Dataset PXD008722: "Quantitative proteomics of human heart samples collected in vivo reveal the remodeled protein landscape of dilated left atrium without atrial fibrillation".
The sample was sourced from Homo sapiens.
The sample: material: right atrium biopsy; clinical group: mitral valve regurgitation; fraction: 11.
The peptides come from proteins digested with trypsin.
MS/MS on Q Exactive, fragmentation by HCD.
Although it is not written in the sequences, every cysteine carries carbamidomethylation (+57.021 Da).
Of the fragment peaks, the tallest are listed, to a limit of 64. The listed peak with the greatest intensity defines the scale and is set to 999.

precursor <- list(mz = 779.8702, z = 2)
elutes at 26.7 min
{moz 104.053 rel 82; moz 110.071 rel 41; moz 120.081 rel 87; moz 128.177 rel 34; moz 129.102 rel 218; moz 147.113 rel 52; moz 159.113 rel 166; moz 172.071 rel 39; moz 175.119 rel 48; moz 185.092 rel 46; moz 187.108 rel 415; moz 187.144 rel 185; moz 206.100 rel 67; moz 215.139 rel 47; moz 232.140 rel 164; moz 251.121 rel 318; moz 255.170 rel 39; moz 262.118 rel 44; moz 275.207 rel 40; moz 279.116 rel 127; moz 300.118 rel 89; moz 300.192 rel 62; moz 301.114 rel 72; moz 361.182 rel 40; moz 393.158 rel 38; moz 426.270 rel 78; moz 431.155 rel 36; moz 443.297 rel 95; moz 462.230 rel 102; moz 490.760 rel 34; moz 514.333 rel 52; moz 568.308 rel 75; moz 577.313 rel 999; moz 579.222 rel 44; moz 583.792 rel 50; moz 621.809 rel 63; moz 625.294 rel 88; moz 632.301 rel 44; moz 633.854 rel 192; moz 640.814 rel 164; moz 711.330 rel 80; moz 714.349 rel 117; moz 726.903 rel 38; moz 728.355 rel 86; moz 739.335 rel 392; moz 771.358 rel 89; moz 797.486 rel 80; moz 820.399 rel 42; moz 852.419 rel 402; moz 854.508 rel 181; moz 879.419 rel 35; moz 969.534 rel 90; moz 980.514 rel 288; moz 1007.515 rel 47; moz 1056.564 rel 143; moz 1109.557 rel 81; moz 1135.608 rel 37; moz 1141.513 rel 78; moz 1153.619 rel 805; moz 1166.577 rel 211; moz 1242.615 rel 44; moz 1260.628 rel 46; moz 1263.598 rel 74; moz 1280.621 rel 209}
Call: MFNGEKINYTEGR
Certainty: firm
Other possibilities: none close
PTMs: none | Mass error: +0.8 ppm | Matched intensity: 41% | Protein match: Glucose-6-phosphate isomerase (GPI, P06744) | Position in protein: 84-96 | Precursor neutral mass: 1557.726 Da | Residues the ladder does not order: none
Peak assignments: y7 852.419, y6 739.335, a2 251.121, y8 980.514, y10 1166.577, y11 1280.621, y2 232.140, y11 2+ 640.814, b2 279.116, y12 2+ 714.349, y4 462.230, precursor-NH3 2+ 771.358, y5 625.294, Imm-F 120.081, Imm-M 104.053, y9 1109.557, y11-NH3 1263.598, int NGE 301.114, y10 2+ 583.792, y1 175.119, b5 579.222, y11-NH3 2+ 632.301, b7 820.399, y3 361.182, b3 393.158, y8 2+ 490.760